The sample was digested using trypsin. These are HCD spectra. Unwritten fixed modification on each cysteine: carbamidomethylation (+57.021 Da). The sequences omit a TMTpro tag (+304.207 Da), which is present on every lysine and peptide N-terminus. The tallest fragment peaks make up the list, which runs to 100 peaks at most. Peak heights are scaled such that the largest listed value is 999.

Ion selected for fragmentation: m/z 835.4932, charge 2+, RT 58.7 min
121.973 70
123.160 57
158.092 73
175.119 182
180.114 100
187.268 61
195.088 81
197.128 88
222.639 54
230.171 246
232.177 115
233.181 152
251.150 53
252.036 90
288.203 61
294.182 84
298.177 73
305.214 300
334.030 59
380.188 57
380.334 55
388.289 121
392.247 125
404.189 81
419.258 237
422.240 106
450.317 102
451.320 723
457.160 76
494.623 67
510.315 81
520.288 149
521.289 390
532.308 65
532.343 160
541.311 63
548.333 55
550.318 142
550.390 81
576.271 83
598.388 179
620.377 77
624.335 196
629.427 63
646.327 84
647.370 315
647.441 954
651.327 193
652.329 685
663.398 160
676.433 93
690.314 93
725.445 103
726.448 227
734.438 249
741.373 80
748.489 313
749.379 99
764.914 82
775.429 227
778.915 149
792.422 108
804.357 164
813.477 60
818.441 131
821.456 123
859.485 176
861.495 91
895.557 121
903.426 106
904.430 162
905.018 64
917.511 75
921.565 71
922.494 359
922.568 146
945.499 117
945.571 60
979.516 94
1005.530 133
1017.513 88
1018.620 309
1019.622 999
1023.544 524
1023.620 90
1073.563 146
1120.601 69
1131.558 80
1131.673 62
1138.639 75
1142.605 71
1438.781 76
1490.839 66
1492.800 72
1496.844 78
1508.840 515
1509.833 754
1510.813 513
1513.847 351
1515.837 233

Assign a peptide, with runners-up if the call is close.
  NLDQFTPVK [99%]

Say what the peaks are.
int(TPV): 298.177
whole tag: 305.214
b1: 419.258
y1: 451.320
b2: 532.343
y2: 550.390
y3-18: 629.427
b3: 647.370
y3: 647.441
y4: 748.489
b4: 775.429
y5: 895.557
b5: 922.494
b6-18: 1005.530
b6: 1023.544
y6: 1023.620
b7: 1120.601
y7: 1138.639

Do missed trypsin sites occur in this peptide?
There are none.

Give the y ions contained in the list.
y1, y2, y3, y4, y5, y6 and y7.

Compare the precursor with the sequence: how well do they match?
The error is +1.3 ppm relative to the theoretical m/z of 835.4921.